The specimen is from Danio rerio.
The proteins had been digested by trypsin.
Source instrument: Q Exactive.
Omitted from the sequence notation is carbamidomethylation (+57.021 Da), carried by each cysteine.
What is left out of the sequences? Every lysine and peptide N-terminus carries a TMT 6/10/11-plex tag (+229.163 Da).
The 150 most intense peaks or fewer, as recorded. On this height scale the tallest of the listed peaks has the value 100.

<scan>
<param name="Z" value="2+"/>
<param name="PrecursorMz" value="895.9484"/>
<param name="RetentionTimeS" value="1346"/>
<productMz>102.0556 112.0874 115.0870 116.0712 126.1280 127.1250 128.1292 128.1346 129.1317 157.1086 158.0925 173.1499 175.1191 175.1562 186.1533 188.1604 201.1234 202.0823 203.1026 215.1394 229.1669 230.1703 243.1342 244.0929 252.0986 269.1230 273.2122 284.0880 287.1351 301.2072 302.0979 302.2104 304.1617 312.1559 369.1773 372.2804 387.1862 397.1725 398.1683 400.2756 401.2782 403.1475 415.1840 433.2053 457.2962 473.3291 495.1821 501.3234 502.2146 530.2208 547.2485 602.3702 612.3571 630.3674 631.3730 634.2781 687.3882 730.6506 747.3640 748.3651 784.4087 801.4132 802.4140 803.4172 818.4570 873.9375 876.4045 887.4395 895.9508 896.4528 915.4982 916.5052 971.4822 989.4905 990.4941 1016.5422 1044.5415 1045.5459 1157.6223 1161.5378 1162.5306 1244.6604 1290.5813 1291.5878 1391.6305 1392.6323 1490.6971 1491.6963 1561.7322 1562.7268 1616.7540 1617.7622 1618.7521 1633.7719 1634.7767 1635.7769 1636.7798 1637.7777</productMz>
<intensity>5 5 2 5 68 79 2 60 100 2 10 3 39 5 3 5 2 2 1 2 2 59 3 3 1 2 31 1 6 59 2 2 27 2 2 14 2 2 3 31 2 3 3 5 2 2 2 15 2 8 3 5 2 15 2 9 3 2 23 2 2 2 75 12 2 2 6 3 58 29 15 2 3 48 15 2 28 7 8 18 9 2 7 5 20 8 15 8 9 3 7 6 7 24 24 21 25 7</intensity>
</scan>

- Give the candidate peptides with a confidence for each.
  1) AVTEGDIELSNEER, probability 0.99

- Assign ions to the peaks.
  [(102.06, "imm(E)"), (112.09, "imm(R-NH3)"), (126.13, "reporter"), (127.13, "reporter"), (128.13, "reporter"), (128.13, "reporter"), (129.13, "reporter"), (157.11, "y1-H2O"), (158.09, "y1-NH3"), (175.12, "y1"), (201.12, "int(VT)"), (202.08, "int(SN)"), (215.14, "int(IE-CO)"), (230.17, "cleaved tag"), (243.13, "int(IE)"), (244.09, "int(NE)"), (273.21, "a1"), (284.09, "int(EGD-H2O)"), (287.14, "y2-NH3"), (301.21, "b1"), (302.10, "int(EGD)"), (302.21, "b1 isotope"), (304.16, "y2"), (372.28, "a2"), (387.19, "int(VTEG)"), (400.28, "b2"), (401.28, "b2 isotope"), (403.15, "int(TEGD)"), (415.18, "int(EGDI)"), (433.21, "y3"), (473.33, "a3"), (501.32, "b3"), (530.22, "y4-NH3"), (547.25, "y4"), (602.37, "a4"), (612.36, "b4-H2O"), (630.37, "b4"), (631.37, "b4 isotope"), (634.28, "y5"), (687.39, "b5"), (747.36, "y6"), (748.37, "y6 isotope"), (784.41, "b6-H2O"), (802.41, "b6"), (803.42, "b6 isotope"), (876.40, "y7"), (887.44, "parent-NH3 2+"), (895.95, "parent 2+"), (896.45, "parent 2+ isotope"), (915.50, "b7"), (916.51, "b7 isotope"), (971.48, "y8-H2O"), (989.49, "y8"), (990.49, "y8 isotope"), (1016.54, "a8"), (1044.54, "b8"), (1045.55, "b8 isotope"), (1157.62, "b9"), (1161.54, "y10"), (1244.66, "b10"), (1290.58, "y11"), (1291.59, "y11 isotope"), (1391.63, "y12"), (1392.63, "y12 isotope"), (1490.70, "y13"), (1491.70, "y13 isotope")]

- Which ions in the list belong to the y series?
  y1, y2, y3, y4, y5, y6, y7, y8, y10, y11, y12 and y13.

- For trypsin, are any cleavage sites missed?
  Count: 0.

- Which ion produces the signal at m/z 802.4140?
  Assignment for m/z 802.4140: b6, i.e. the first 6 residues (AVTEGD), charge 1+.